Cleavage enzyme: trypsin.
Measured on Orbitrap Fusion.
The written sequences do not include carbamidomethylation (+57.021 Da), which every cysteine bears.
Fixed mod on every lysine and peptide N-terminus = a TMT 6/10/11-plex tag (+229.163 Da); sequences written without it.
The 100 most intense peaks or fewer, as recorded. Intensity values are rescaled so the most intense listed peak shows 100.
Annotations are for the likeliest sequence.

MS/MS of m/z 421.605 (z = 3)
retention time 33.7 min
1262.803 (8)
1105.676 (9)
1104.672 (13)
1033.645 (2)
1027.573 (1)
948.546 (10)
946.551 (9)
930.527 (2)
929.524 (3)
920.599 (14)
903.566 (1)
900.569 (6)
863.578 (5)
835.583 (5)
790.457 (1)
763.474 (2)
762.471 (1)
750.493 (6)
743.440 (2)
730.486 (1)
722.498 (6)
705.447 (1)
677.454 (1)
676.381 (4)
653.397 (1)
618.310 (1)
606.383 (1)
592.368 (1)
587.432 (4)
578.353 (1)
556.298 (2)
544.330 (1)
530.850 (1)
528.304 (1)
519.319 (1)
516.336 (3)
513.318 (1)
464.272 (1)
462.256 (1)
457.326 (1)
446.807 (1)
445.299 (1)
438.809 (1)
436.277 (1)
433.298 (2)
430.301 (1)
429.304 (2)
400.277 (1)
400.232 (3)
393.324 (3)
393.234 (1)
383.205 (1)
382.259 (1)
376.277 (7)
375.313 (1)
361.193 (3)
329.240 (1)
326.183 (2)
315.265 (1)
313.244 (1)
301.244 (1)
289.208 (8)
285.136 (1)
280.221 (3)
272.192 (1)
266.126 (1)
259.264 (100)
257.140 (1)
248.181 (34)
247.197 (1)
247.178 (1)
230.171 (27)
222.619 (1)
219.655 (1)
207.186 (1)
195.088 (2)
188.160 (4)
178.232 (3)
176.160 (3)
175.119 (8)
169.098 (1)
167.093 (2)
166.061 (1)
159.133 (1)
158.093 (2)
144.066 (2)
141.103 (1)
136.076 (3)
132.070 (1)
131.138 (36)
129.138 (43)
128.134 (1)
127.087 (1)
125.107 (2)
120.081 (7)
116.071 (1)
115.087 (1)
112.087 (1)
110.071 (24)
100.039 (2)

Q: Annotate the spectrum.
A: 175.119: y1 +R; 400.232: y4 +GPA; 513.318: y5 +L; 676.381: y6 +Y; 587.432: b1 +K; 750.493: b2 +Y; 863.578: b3 +L; 920.599: b4 +G; 158.093: y1-NH3; 326.183: y3-NH3; 383.205: y4-NH3; 903.566: b4-NH3; 722.498: a2; 835.583: a3; 1262.803: precursor; 112.087: immonium R-NH3; 136.076: immonium Y; 230.171: intact tag; 128.134: reporter; 129.138: reporter; 131.138: reporter

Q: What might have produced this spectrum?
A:
#1 KYLGPAR [98%]